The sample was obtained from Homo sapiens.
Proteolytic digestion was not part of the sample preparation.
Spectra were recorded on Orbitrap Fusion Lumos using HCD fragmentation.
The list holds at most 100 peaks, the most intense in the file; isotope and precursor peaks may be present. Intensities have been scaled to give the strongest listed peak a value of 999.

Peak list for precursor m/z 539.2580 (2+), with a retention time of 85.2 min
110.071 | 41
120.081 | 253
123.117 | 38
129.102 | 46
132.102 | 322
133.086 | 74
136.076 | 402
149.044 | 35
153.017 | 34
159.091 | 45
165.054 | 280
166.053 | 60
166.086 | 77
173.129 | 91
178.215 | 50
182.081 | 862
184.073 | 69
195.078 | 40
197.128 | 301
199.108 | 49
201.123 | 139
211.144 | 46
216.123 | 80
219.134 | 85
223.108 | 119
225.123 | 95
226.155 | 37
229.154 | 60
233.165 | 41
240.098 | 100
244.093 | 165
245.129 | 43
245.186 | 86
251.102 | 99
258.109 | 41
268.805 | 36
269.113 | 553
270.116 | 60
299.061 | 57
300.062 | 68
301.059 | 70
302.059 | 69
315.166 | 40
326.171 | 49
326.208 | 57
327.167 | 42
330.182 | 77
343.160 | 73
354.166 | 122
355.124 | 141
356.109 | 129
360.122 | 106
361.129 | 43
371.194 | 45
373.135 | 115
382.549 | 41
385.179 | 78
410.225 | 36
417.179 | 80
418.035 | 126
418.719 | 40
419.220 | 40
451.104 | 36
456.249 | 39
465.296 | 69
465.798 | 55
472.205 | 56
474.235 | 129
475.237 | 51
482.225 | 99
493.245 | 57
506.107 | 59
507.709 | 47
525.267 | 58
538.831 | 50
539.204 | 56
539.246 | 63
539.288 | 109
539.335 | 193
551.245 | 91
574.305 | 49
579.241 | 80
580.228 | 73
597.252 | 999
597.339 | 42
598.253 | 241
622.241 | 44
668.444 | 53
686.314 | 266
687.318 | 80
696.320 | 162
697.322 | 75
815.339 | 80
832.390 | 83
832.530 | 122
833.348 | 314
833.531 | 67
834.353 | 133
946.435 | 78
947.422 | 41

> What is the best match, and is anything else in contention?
{"[Gln->pyro-Glu]-QLEQDVLSY": "99%"}

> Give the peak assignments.
b5 = 597.252, y1 = 182.081, y2 = 269.113, Y immonium = 136.076, a2 = 197.128, b5 isotope = 598.253, b6 = 696.320, internal-EQD-H2O = 355.124, b3 = 354.166, internal-EQD = 373.135, y2-H2O = 251.102, b4 = 482.225, b2 = 225.123, b5-H2O = 579.241, b6 isotope = 697.322, b5-NH3 = 580.228, internal-QDV = 343.160, y2 isotope = 270.116, internal-EQDV = 472.205, a3 = 326.171, internal-LEQ = 371.194

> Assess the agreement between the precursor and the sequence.
Expected m/z 539.2586; deviation -1.1 ppm.

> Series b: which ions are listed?
b2, b3, b4, b5 and b6.

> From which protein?
CDK5 regulatory subunit-associated protein 2 (CDK5RAP2, Q96SN8), residues 593 to 601.

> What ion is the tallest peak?
m/z 597.252 is labelled b5, which refers to the first 5 residues (QLEQD), charge 1+.